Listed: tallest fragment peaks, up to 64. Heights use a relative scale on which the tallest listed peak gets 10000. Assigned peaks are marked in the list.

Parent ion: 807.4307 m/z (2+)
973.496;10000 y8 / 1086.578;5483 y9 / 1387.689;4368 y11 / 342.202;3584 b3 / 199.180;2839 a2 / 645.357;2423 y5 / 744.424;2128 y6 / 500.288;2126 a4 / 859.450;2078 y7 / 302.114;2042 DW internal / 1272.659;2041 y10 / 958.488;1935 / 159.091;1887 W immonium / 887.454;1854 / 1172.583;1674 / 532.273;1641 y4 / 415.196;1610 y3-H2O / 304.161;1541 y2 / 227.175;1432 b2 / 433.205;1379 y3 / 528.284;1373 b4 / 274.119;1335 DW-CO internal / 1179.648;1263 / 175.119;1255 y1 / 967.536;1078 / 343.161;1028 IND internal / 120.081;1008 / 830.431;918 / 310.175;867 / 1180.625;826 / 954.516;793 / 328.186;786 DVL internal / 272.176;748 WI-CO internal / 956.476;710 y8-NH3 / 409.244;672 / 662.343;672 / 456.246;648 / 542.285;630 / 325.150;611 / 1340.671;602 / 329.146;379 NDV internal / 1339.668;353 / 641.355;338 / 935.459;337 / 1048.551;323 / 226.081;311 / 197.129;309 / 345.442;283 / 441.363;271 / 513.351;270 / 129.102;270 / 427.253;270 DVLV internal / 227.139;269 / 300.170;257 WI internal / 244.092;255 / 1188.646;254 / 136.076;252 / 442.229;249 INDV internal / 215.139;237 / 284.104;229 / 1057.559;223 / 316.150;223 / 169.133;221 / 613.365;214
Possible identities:
- LLDWINDVLVEER (confidence 99%)
Modified residues: none | Elemental formula: C73H116N18O23 | Calculated mass: 1612.8461 Da | Explained intensity: 73% | Backbone bonds with an ion: 11 of 12 | Protein's organism: Homo sapiens | Neutral mass: 1612.847 Da | Residues the ladder does not order: none

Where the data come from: The material is from Homo sapiens. Conditions of this sample: run type: fraction series; strain: Hep3B; material: cells; health: hepatocellular carcinoma; method: Q Exactive, data-dependent LC-MS/MS; fraction: fraction 14. Fragmentation method: HCD.